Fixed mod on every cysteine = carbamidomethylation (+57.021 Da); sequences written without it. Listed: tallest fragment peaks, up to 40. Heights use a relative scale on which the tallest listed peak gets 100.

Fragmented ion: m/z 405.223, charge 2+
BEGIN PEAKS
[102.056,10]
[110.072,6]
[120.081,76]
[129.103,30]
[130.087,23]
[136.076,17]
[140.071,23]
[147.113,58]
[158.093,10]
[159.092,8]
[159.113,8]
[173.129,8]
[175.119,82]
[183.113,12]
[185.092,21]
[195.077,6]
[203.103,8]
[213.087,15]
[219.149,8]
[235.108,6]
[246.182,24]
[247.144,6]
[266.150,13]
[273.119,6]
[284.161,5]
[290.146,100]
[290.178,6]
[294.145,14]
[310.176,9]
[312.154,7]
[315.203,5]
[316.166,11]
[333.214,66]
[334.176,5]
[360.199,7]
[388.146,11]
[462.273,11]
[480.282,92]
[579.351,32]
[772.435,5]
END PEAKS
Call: ETVFSVK (99%)
Modifications: none | Formula: C37H60N8O12 | Bond coverage: 5 of 6 | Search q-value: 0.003 | Measured neutral mass: 808.431 Da | Residues the ladder does not order: E1-T2
Peak identities:
480.282  y4
120.081  imm F
333.214  y3
147.113  y1
579.351  y5
129.103  y1-H2O
246.182  y2
130.087  y1-NH3
213.087  b2-H2O
316.166  int VFS-H2O
462.273  y4-H2O
102.056  a1
219.149  int VF-CO
203.103  a2
312.154  b3-H2O
235.108  int FS
290.178  y5(2+)
247.144  int VF
315.203  y3-H2O
334.176  int VFS

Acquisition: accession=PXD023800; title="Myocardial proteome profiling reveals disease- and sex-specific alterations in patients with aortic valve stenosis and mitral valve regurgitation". Species: Homo sapiens. Sample conditions: run type: pooled QC; method: Q Exactive HF-X, label-free data-dependent acquisition, unfractionated. Cleavage enzyme: trypsin. Fragmented by HCD.